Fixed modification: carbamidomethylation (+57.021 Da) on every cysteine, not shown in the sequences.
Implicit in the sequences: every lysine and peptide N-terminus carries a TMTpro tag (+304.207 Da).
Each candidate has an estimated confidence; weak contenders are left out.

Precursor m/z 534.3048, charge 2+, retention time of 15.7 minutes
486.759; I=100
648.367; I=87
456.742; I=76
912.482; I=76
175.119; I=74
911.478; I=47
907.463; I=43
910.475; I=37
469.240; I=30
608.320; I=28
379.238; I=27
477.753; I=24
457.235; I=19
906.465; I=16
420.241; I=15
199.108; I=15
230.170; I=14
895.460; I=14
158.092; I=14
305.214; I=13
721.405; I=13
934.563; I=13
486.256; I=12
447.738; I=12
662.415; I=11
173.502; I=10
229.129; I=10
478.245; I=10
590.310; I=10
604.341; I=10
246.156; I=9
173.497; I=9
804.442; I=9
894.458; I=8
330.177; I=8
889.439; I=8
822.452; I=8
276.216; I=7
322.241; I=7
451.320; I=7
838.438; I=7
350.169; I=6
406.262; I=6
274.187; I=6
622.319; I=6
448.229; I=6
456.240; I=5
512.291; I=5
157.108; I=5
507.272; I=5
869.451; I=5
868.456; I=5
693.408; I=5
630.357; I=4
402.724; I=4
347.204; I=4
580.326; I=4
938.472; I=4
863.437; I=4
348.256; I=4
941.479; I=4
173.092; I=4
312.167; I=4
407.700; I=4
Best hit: DSTLTAR
Probability correct: 0.99
Runners-up: nothing close
Elemental formula: C38[13C]7H79N11[15N]2O16; Calculated monoisotopic mass: 1066.5943 Da; Intensity explained: 30%; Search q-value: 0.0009; Protein's organism: Rattus norvegicus; Order taken from the database: none
Identified fragments:
y1-H2O+: 157.108
y1-NH3+: 158.092
y1+: 175.119
y2-NH3+: 229.129
y2+: 246.156
intact tag: 305.214
y3-NH3+: 330.177
y3+: 347.204
b1+: 420.241
b2+: 507.272
a3+: 580.326
b3-H2O+: 590.310
b3+: 608.320
y6-H2O+: 630.357
y6+: 648.367
a4+: 693.408
b4+: 721.405
b5-H2O+: 804.442
b5+: 822.452

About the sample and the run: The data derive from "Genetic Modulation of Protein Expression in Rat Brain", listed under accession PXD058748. Sample origin: Rattus norvegicus. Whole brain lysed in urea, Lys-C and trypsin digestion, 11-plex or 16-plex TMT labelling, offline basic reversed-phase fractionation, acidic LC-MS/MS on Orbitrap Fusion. Sample conditions: material: whole brain. Peptides were produced with trypsin as the protease. Instrument used: Orbitrap Fusion. Fragmentation used: HCD.